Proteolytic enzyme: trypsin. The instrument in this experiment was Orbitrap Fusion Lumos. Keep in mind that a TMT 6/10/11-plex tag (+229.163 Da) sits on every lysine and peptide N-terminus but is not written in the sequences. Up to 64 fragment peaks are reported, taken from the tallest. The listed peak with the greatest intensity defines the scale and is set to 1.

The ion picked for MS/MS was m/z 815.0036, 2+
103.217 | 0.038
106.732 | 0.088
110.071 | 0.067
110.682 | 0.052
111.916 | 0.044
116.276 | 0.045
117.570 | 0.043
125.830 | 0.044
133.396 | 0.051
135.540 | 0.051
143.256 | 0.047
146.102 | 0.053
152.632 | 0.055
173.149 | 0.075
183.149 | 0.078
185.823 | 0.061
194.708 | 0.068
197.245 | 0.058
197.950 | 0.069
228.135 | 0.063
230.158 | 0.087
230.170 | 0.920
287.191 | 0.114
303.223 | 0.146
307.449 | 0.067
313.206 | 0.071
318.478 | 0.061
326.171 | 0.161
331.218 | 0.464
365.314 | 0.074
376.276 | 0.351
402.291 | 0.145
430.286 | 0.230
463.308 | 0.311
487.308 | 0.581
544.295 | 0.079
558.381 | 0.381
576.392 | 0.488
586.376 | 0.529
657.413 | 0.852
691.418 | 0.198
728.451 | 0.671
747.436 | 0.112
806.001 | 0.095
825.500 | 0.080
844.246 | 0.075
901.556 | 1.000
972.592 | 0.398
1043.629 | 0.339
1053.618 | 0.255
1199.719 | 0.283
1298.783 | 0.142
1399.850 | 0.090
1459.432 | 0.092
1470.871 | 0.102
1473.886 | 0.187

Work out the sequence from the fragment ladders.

The precursor appears at m/z 815.0036 with charge 2+; its neutral mass is 1627.993 Da.

Take water plus a proton (19.018) as the start and read the y series from the C-terminus:
y1 376.276: +357.258 = K(+229.16)
y2 463.308: +87.032 = S
y3 576.392: +113.084 = L/I
y4 691.418: +115.026 = D
y6 901.556: +210.138 = maybe L/I + P; order not shown
y7 972.592: +71.036 = A
y8 1043.629: +71.037 = A
y ion 1199.719: +156.090 = maybe R, or G + V; order not shown
y ion 1298.783: +99.064 = V
Beyond the last y ion, up to the whole peptide (MH+): 330.22 = T with the terminal +229.16

b series | from N-terminus | start H+ (1.007):
b1 331.218: +330.211 = T with the terminal +229.16
b2 430.286: +99.068 = V
b3 487.308: +57.022 = G
b4 586.376: +99.068 = V
b5 657.413: +71.037 = A
b6 728.451: +71.038 = A
b7 825.500: +97.049 = P
b9 1053.618: +228.118 = maybe D + L/I, or E + V; order not shown
Last b ion to MH+ minus water: 557.37 = a stretch that the mass alone does not identify

From b 825.500, y 691.418 and the neutral mass: 113.09 = L/I

Calculated mass 1627.991 Da; matched peptide TVGVAAPLDLSK. Caveat: nothing in these steps tells L from I.

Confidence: 99%
Assigned peaks: y6 at 901.556 | tag ion at 230.170 | b5 at 657.413 | b6 at 728.451 | b3 at 487.308 | b4 at 586.376 | y3 at 576.392 | b1 at 331.218 | y7 at 972.592 | y3-H2O at 558.381 | y1 at 376.276 | y8 at 1043.629 | y2 at 463.308 | y10 at 1199.719 | b9 at 1053.618 | b2 at 430.286 | y4 at 691.418 | internal PLD at 326.171 | a1 at 303.223 | a2 at 402.291 | y11 at 1298.783 | precursor-H2O++ at 806.001 | b7 at 825.500 | internal GVA at 228.135